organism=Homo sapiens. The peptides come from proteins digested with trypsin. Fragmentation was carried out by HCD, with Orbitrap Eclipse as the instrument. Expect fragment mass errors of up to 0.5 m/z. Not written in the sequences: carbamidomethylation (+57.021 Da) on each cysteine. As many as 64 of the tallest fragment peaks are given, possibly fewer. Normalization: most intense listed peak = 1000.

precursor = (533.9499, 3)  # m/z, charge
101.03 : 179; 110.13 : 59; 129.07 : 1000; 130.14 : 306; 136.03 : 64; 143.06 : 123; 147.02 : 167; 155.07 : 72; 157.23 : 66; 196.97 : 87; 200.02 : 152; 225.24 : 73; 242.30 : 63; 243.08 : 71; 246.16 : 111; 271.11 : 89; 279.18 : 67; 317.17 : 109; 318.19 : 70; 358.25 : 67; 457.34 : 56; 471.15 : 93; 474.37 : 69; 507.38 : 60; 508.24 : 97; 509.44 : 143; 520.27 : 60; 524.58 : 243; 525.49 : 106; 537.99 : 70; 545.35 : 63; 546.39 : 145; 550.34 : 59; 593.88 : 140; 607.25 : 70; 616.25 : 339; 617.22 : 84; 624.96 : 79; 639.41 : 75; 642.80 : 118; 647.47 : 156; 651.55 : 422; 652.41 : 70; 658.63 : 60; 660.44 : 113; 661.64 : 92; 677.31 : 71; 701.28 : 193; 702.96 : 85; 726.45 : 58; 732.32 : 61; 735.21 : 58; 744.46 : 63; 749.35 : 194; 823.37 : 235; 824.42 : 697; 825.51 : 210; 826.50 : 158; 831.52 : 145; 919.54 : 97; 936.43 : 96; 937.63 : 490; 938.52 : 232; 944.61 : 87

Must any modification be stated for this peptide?
The answer is no.

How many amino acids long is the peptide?
It contains 17 residues.

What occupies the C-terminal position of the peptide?
The residue is lysine (K).

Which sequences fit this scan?
* GAAVDGGKLDVGNAEVK (confident)

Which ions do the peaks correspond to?
- 101.03: a2
- 129.07: b2
- 147.02: y1
- 200.02: b3
- 246.16: y2
- 271.11: a4
- 471.15: b6
- 593.88: y12++
- 651.55: y13++
- 701.28: y14++
- 831.52: y8
- 944.61: y9

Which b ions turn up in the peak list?
b2, b3 and b6.

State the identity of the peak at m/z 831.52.
Ion y8 is the peak at m/z 831.52: the last 8 residues (DVGNAEVK), charge 1+.